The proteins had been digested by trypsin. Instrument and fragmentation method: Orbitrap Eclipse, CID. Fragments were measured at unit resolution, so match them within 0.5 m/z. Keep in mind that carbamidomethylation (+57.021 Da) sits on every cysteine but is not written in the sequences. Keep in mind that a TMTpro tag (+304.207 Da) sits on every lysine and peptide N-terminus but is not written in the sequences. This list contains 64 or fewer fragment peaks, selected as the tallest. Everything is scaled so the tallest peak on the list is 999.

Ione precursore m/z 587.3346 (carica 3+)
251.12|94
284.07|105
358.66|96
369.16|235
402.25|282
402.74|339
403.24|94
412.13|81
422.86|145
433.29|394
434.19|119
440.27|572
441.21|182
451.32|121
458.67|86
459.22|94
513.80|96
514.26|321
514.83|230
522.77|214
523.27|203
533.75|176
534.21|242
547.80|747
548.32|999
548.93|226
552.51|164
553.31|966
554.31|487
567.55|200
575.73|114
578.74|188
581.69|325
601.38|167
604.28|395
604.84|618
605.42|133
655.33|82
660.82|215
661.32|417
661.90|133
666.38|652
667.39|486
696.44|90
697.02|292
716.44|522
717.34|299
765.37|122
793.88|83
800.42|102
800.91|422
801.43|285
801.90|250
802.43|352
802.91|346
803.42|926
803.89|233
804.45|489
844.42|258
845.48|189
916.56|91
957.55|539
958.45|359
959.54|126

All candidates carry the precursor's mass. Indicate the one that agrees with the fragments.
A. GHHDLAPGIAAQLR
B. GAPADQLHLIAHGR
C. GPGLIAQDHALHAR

Choose B, GAPADQLHLIAHGR. b and y ions matched in the spectrum: 2 for A, 20 for B and 4 for C.

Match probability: 0.99
Ion assignments:
- 369.16: y3
- 402.25: y7 2+
- 433.29: b2
- 434.19: b2 13C
- 440.27: y4
- 441.21: y4 13C
- 522.77: y9 2+
- 547.80: b8 2+
- 553.31: y5
- 581.69: precursor-H2O 3+
- 601.38: b4
- 604.84: b9 2+
- 661.32: b10 2+
- 666.38: y6
- 696.44: b11 2+
- 716.44: b5
- 717.34: b5 13C
- 803.42: y7
- 844.42: b6
- 916.56: y8
- 957.55: b7
- 958.45: b7 13C